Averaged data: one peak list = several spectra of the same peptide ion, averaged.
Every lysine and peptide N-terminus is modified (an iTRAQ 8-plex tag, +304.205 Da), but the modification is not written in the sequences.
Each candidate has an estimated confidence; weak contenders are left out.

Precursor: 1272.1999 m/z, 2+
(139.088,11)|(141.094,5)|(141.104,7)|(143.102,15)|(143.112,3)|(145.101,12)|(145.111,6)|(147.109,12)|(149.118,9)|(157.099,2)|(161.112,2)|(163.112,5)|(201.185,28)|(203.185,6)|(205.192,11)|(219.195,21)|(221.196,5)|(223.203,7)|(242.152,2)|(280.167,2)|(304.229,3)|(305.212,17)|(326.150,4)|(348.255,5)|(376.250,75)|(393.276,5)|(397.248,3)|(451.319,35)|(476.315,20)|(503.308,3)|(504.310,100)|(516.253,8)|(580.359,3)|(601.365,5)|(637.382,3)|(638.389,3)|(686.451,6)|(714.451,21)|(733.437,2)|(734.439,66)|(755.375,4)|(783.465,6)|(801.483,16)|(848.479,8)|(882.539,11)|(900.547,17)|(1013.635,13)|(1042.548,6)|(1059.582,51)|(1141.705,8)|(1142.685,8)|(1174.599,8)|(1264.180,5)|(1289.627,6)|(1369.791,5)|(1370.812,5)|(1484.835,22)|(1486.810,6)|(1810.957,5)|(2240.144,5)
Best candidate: AQPISVIQIDDPNNPGEK (0.99)
Modified residues: only the fixed ones
Calculated mass: 2542.3852 Da
Share of listed intensity explained: 71%
Source protein: Uncharacterized protein YebY (yebY, P64506)
What each peak is:
(139.088,11) = ?|(141.094,5) = ?|(141.104,7) = ?|(143.102,15) = ?|(143.112,3) = ?|(145.101,12) = ?|(145.111,6) = ?|(147.109,12) = ?|(149.118,9) = ?|(157.099,2) = ?|(161.112,2) = ?|(163.112,5) = ?|(201.185,28) = ?|(203.185,6) = ?|(205.192,11) = ?|(219.195,21) = ?|(221.196,5) = ?|(223.203,7) = ?|(242.152,2) = IQ internal|(280.167,2) = ?|(304.229,3) = ?|(305.212,17) = tag ion|(326.150,4) = PNN internal|(348.255,5) = a1|(376.250,75) = b1|(393.276,5) = ?|(397.248,3) = PISV internal|(451.319,35) = y1|(476.315,20) = a2|(503.308,3) = ?|(504.310,100) = b2|(516.253,8) = ?|(580.359,3) = y2|(601.365,5) = b3|(637.382,3) = y3|(638.389,3) = PISVIQ internal|(686.451,6) = a4|(714.451,21) = b4|(733.437,2) = ?|(734.439,66) = y4|(755.375,4) = ?|(783.465,6) = b5-H2O|(801.483,16) = b5|(848.479,8) = y5|(882.539,11) = b6-H2O|(900.547,17) = b6|(1013.635,13) = b7|(1042.548,6) = y7-NH3|(1059.582,51) = y7|(1141.705,8) = b8|(1142.685,8) = ?|(1174.599,8) = y8|(1264.180,5) = ?|(1289.627,6) = y9|(1369.791,5) = b10|(1370.812,5) = b10 iso1|(1484.835,22) = b11|(1486.810,6) = ?|(1810.957,5) = ?|(2240.144,5) = ?

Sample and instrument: The sample is from Escherichia coli. Spectra were acquired by HCD fragmentation.